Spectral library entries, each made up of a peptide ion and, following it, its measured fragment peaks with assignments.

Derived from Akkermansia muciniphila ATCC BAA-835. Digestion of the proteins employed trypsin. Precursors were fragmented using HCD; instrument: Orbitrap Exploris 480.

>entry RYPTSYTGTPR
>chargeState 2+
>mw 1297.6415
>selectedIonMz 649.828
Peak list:
414.260 Th / 100
641.316 Th / 91 [p-NH3^2+]
244.165 Th / 83
627.815 Th / 80
413.259 Th / 62
640.823 Th / 47 [p-H2O^2+]
129.102 Th / 44
979.489 Th / 39 [y9]
1027.480 Th / 30 [b9]
1057.470 Th / 29
1142.544 Th / 27 [y10]
412.255 Th / 27
255.145 Th / 25 [y2-NH3]
175.119 Th / 23 [y1]
169.098 Th / 22
333.164 Th / 19
261.155 Th / 18
157.108 Th / 18 [y1-H2O]
632.309 Th / 15
970.450 Th / 14
290.099 Th / 13
226.157 Th / 12
275.153 Th / 12
1143.574 Th / 11
244.132 Th / 11
980.506 Th / 11
631.318 Th / 11
406.209 Th / 10
226.120 Th / 10
621.326 Th / 10
405.205 Th / 10
110.072 Th / 10
842.395 Th / 9
332.163 Th / 9
404.200 Th / 9
320.173 Th / 9 [b2]
115.087 Th / 9
999.511 Th / 9
141.102 Th / 8
147.113 Th / 8
112.088 Th / 8 [imm(R-NH3)]
983.492 Th / 8
1239.623 Th / 7
1055.514 Th / 7
236.112 Th / 7
272.171 Th / 7 [y2]
478.206 Th / 7
562.337 Th / 7
276.171 Th / 6
360.227 Th / 6
974.498 Th / 6
605.299 Th / 6 [b5]
619.299 Th / 5
136.076 Th / 5 [imm(Y)]
120.081 Th / 5
303.145 Th / 5 [b2-NH3]
490.253 Th / 5 [y9^2+]
245.198 Th / 5
624.351 Th / 5
389.167 Th / 5
235.108 Th / 5
694.360 Th / 5 [y6]
414.327 Th / 5
627.934 Th / 5
END
Certainty: 99%

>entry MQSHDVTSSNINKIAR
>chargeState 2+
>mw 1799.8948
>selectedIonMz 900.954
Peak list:
1103.616 Th / 100 [y10]
771.405 Th / 93 [y14^2+]
599.225 Th / 60 [b5]
727.887 Th / 59 [y13^2+]
1317.710 Th / 57 [y12]
1202.686 Th / 52 [y11]
891.951 Th / 45 [p-H2O^2+]
463.302 Th / 45
1002.568 Th / 43 [y9]
698.294 Th / 42 [b6]
651.371 Th / 38
883.444 Th / 32
755.411 Th / 26
100.109 Th / 26
915.538 Th / 21 [y8]
892.937 Th / 20
626.364 Th / 19
1203.675 Th / 18
484.198 Th / 16 [b4]
1541.806 Th / 16 [y14]
883.931 Th / 16
799.335 Th / 16 [b7]
364.232 Th / 15
260.107 Th / 15 [b2]
340.125 Th / 14 [internal SHD]
670.298 Th / 13 [a6]
100.171 Th / 13
835.434 Th / 12 [y15^2+]
251.150 Th / 11
175.118 Th / 11 [y1]
826.929 Th / 11 [y15-NH3^2+]
538.285 Th / 11
359.240 Th / 11 [y3]
246.154 Th / 11 [y2]
601.379 Th / 10 [y5]
762.403 Th / 10 [y14-H2O^2+]
110.071 Th / 10 [imm(H)]
100.164 Th / 10
456.201 Th / 10 [a4]
828.505 Th / 9 [y7]
1454.760 Th / 9 [y13]
439.203 Th / 9
104.053 Th / 8 [imm(M)]
781.330 Th / 8 [b7-H2O]
149.074 Th / 8
100.100 Th / 8
253.093 Th / 8 [internal HD]
347.138 Th / 8 [b3]
762.895 Th / 7 [y14-NH3^2+]
826.434 Th / 7 [y15-H2O^2+]
764.452 Th / 7
1300.707 Th / 7
773.416 Th / 7
714.464 Th / 7 [y6]
851.958 Th / 7
882.947 Th / 6
225.099 Th / 6 [internal SH]
840.920 Th / 6
718.887 Th / 6 [y13-H2O^2+]
1200.537 Th / 6 [b11]
466.186 Th / 5 [b4-H2O]
197.103 Th / 5 [internal SH-CO]
243.079 Th / 5 [b2-NH3]
598.370 Th / 5
END
Certainty: 99%

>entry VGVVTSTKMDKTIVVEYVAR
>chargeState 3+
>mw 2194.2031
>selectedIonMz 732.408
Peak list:
835.467 Th / 100 [y7]
736.399 Th / 93 [y6]
920.997 Th / 81 [y16^2+]
256.166 Th / 72 [b3]
970.529 Th / 57 [y17^2+]
637.330 Th / 55 [y5]
1049.589 Th / 43
948.552 Th / 34 [y8]
508.288 Th / 32 [y4]
870.474 Th / 29 [y15^2+]
1048.579 Th / 24 [y19^2+]
129.102 Th / 23 [a2]
157.097 Th / 21 [b2]
327.239 Th / 19 [a4]
211.144 Th / 18
1105.593 Th / 18
624.337 Th / 15 [b12^2+]
792.389 Th / 13
1006.526 Th / 11
355.233 Th / 11 [b4]
699.387 Th / 11 [y19^3+]
826.957 Th / 11 [y14^2+]
171.149 Th / 10 [internal VV-CO]
1204.661 Th / 10
912.488 Th / 10 [y16-NH3^2+]
776.434 Th / 10 [y13^2+]
175.119 Th / 9 [y1]
1423.762 Th / 9 [y12]
1292.724 Th / 9 [y11]
1177.697 Th / 9 [y10]
647.357 Th / 9 [y17^3+]
1146.621 Th / 9 [b11]
1020.063 Th / 8 [y18^2+]
339.202 Th / 8
666.881 Th / 8
615.332 Th / 8 [b12-H2O^2+]
893.440 Th / 8
680.879 Th / 8 [b13^2+]
1018.525 Th / 8 [b10]
961.529 Th / 7 [y17-H2O^2+]
187.144 Th / 7 [internal TI-CO]
911.994 Th / 7 [y16-H2O^2+]
199.144 Th / 7 [internal VV]
1004.539 Th / 7
716.416 Th / 6
905.473 Th / 6
357.214 Th / 6 [internal GVVT]
992.513 Th / 6
664.293 Th / 6
726.404 Th / 6 [p-H2O^3+]
671.871 Th / 6 [b13-H2O^2+]
215.140 Th / 6 [internal TI]
345.224 Th / 6 [y3]
201.123 Th / 6 [internal VT]
903.487 Th / 5
246.157 Th / 5 [y2]
818.448 Th / 5 [y7-NH3]
456.282 Th / 5 [b5]
680.381 Th / 5 [y18^3+]
606.327 Th / 5
861.462 Th / 5 [y15-H2O^2+]
438.274 Th / 5 [b5-H2O]
891.460 Th / 5
691.345 Th / 4
END
Certainty: 99%

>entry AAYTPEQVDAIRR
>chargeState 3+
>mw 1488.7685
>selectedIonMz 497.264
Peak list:
542.299 Th / 100 [y9^2+]
674.354 Th / 51 [y11^2+]
136.076 Th / 47 [imm(Y)]
592.823 Th / 36 [y10^2+]
668.447 Th / 26
115.087 Th / 22 [a2]
129.102 Th / 18
361.868 Th / 15
143.081 Th / 12 [b2]
515.341 Th / 11 [y4]
175.119 Th / 11 [y1]
334.725 Th / 10
570.809 Th / 10
665.351 Th / 10 [y11-H2O^2+]
110.071 Th / 10
533.787 Th / 9 [y9-NH3^2+]
493.772 Th / 9 [y8^2+]
458.309 Th / 9
709.874 Th / 9 [y12^2+]
237.123 Th / 8 [internal YT-CO]
429.252 Th / 8 [y7^2+]
265.119 Th / 7 [internal YT]
508.324 Th / 6
218.096 Th / 6
597.817 Th / 6
403.257 Th / 5
558.848 Th / 5
569.257 Th / 5 [internal PEQVD]
306.145 Th / 5 [b3]
192.102 Th / 5
183.149 Th / 4
473.616 Th / 4
571.297 Th / 4
199.108 Th / 4 [internal TP]
809.364 Th / 4
258.174 Th / 3 [y4^2+]
157.133 Th / 3 [internal AI-CO]
355.161 Th / 3 [internal PEQ]
374.732 Th / 3
389.548 Th / 3
227.102 Th / 3 [internal PE]
584.316 Th / 3 [y10-H2O^2+ iso1]
671.402 Th / 3
840.464 Th / 3 [y7-NH3]
822.428 Th / 3
613.338 Th / 3 [y5-NH3]
880.407 Th / 3
571.413 Th / 3
583.819 Th / 3 [y10-H2O^2+]
211.144 Th / 3
1015.645 Th / 3
407.195 Th / 3 [b4]
359.243 Th / 3
246.091 Th / 3
622.896 Th / 3
559.341 Th / 3
207.113 Th / 3 [internal AY-CO]
226.156 Th / 3
700.868 Th / 3 [y12-H2O^2+]
969.516 Th / 3 [y8-NH3]
909.470 Th / 3
185.128 Th / 3 [internal AI]
688.411 Th / 3
235.108 Th / 3 [internal AY]
END
Certainty: 99%